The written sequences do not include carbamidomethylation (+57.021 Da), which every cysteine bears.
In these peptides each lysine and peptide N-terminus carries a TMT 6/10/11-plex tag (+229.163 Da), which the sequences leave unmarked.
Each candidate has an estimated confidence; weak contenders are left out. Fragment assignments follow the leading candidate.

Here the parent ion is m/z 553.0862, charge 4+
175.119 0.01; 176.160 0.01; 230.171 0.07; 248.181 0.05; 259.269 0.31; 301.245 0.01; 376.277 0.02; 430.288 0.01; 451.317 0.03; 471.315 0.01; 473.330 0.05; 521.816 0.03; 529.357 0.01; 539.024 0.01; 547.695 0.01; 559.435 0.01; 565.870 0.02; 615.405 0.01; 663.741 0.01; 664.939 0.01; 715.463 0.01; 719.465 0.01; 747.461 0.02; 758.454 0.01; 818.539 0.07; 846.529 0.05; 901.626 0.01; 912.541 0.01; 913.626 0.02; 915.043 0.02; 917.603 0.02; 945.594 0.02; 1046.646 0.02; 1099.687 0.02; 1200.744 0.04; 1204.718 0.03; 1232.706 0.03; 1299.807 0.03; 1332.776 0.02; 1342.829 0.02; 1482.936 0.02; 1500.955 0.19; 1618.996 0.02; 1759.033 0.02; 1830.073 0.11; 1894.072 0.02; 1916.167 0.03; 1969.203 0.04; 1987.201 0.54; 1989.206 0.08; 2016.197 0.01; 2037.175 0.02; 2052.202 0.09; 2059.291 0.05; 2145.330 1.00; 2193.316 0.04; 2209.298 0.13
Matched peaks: [(376.277, "y1"), (473.330, "y2"), (747.461, "b2"), (846.529, "b3"), (945.594, "b4"), (1046.646, "b5"), (1232.706, "b7"), (913.626, "y4-CH4SO"), (1099.687, "y6-CH4SO"), (1200.744, "y7-CH4SO"), (1299.807, "y8-CH4SO"), (559.435, "a1"), (719.465, "a2"), (818.539, "a3"), (917.603, "a4"), (1204.718, "a7"), (230.171, "cleaved tag")]
Hits: {"KCVVTGEM(+15.99)KPK": "strong"}
Theoretical neutral mass: 2208.3146 Da | Mass error: +0.5 ppm | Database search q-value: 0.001 | Protein match: Uncharacterized protein YlxR (ylxR, P32728) | Location: 11-21

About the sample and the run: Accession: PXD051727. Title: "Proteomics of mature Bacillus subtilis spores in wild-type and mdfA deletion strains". The sample was sourced from Bacillus subtilis PY79. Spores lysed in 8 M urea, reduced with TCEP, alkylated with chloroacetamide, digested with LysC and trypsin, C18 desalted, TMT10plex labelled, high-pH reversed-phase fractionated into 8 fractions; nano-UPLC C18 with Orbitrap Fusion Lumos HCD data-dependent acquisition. Recorded for this sample: strain: PY79; material: mature spores; extract: high pH reversed-phase peptide fraction; fraction: 7. Digested with trypsin.